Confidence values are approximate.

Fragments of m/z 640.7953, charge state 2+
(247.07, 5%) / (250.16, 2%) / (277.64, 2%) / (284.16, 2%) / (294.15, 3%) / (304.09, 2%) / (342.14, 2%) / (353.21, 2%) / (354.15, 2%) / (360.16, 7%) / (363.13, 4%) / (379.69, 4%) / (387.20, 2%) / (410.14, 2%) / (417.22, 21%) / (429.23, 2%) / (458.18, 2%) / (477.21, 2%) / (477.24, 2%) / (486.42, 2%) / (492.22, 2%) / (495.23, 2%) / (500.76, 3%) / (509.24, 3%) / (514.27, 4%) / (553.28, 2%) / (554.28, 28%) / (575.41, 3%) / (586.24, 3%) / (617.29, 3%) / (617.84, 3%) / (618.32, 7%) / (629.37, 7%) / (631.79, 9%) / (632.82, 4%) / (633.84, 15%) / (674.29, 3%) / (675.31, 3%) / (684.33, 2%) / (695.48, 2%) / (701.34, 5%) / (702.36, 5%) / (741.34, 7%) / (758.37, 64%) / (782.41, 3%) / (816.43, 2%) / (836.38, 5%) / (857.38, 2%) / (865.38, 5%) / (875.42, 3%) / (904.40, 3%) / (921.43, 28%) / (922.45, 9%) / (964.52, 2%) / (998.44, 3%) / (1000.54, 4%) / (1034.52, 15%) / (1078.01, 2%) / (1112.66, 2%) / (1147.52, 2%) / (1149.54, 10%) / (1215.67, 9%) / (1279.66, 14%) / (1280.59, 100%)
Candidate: MN[Deamidated]LYGFHGGQR, confident
Modified residues: deamidation on N2; Monoisotopic mass: 1279.5768 Da; Precursor mass error: -0.6 ppm; Share of listed intensity explained: 65%; Cleavages seen: 7 of 10; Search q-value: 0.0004; Measured neutral mass: 1279.576 Da; Order taken from the database: G8-R11
Matched peaks:
(247.07, 5%) (b2) / (250.16, 2%) (?) / (277.64, 2%) (y5++) / (284.16, 2%) (?) / (294.15, 3%) (?) / (304.09, 2%) (?) / (342.14, 2%) (b3-H2O) / (353.21, 2%) (?) / (354.15, 2%) (?) / (360.16, 7%) (b3) / (363.13, 4%) (?) / (379.69, 4%) (y7++) / (387.20, 2%) (?) / (410.14, 2%) (?) / (417.22, 21%) (y4) / (429.23, 2%) (?) / (458.18, 2%) (?) / (477.21, 2%) (?) / (477.24, 2%) (?) / (486.42, 2%) (?) / (492.22, 2%) (?) / (495.23, 2%) (?) / (500.76, 3%) (?) / (509.24, 3%) (y9-NH3++) / (514.27, 4%) (?) / (553.28, 2%) (?) / (554.28, 28%) (y5) / (575.41, 3%) (?) / (586.24, 3%) (?) / (617.29, 3%) (?) / (617.84, 3%) (?) / (618.32, 7%) (?) / (629.37, 7%) (?) / (631.79, 9%) (parent-H2O++) / (632.82, 4%) (?) / (633.84, 15%) (?) / (674.29, 3%) (?) / (675.31, 3%) (?) / (684.33, 2%) (y6-NH3) / (695.48, 2%) (?) / (701.34, 5%) (y6) / (702.36, 5%) (?) / (741.34, 7%) (y7-NH3) / (758.37, 64%) (y7) / (782.41, 3%) (?) / (816.43, 2%) (?) / (836.38, 5%) (?) / (857.38, 2%) (?) / (865.38, 5%) (?) / (875.42, 3%) (?) / (904.40, 3%) (y8-NH3) / (921.43, 28%) (y8) / (922.45, 9%) (?) / (964.52, 2%) (?) / (998.44, 3%) (?) / (1000.54, 4%) (?) / (1034.52, 15%) (y9) / (1078.01, 2%) (?) / (1112.66, 2%) (?) / (1147.52, 2%) (?) / (1149.54, 10%) (y10) / (1215.67, 9%) (?) / (1279.66, 14%) (?) / (1280.59, 100%) (parent)

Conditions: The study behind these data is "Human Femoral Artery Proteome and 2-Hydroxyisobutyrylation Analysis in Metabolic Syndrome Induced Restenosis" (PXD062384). Sample: Homo sapiens. Digestion of the proteins employed trypsin. Instrument for these spectra: timsTOF Pro. Multiply charged fragments may be listed at their singly charged m/z, since the data were charge-deconvoluted.